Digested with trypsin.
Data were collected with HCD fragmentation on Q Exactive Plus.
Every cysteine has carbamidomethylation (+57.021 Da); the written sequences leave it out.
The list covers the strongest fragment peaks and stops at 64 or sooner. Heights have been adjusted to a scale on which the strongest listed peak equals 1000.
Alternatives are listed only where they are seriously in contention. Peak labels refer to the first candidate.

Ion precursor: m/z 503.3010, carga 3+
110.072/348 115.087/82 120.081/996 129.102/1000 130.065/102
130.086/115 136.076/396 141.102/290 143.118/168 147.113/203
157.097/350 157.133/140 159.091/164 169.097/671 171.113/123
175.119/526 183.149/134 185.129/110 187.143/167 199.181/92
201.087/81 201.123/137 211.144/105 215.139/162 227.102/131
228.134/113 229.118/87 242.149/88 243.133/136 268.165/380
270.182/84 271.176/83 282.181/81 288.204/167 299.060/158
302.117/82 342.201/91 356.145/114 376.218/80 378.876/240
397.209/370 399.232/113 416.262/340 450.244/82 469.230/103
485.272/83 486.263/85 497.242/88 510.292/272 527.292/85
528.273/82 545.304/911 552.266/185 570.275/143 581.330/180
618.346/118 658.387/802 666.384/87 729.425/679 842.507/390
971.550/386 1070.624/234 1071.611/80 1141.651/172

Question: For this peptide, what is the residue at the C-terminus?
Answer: Residue: arginine (R).

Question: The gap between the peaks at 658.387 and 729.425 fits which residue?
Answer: The spacing comes out at 71.038. That corresponds to alanine (A), residue mass 71.037.

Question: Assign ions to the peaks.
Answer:
m/z 175.119: y1 +R
m/z 288.204: y2 +I
m/z 416.262: y3 +Q
m/z 545.304: y4 +E
m/z 658.387: y5 +I
m/z 729.425: y6 +A
m/z 842.507: y7 +L
m/z 971.550: y8 +E
m/z 1070.624: y9 +V
m/z 1141.651: y10 +A
m/z 157.097: b2 +GV
m/z 270.182: b3 +L
m/z 666.384: b7
m/z 271.176: y2-NH3
m/z 399.232: y3-NH3
m/z 527.292: y4-H2O
m/z 528.273: y4-NH3
m/z 129.102: a2
m/z 141.102: internal PA-CO
m/z 143.118: internal AV-CO
m/z 157.133: internal LA-CO
m/z 169.097: internal PA
m/z 171.113: internal AV
m/z 183.149: internal LP-CO
m/z 185.129: internal LA
m/z 201.123: internal VE-CO
m/z 211.144: internal LP
m/z 215.139: internal EL-CO
m/z 229.118: internal VE
m/z 242.149: internal QI
m/z 243.133: internal EL
m/z 268.165: internal PAV
m/z 282.181: internal LPA
m/z 342.201: internal VEL
m/z 397.209: internal PAVE
m/z 510.292: internal PAVEL
m/z 581.330: internal PAVELA

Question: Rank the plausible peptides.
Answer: GVLPAVELAIEQIR
ID confidence: 99%

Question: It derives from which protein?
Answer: Gamma-aminobutyric acid type B receptor subunit 2 (Gabbr2, Q80T41), residues 75 to 88.

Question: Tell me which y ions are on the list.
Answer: y1, y2, y3, y4, y5, y6, y7, y8, y9 and y10.

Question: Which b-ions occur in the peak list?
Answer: b2, b3 and b7.

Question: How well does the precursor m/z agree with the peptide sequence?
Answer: Taking 503.2996 as the calculated m/z, the error equals +2.8 ppm.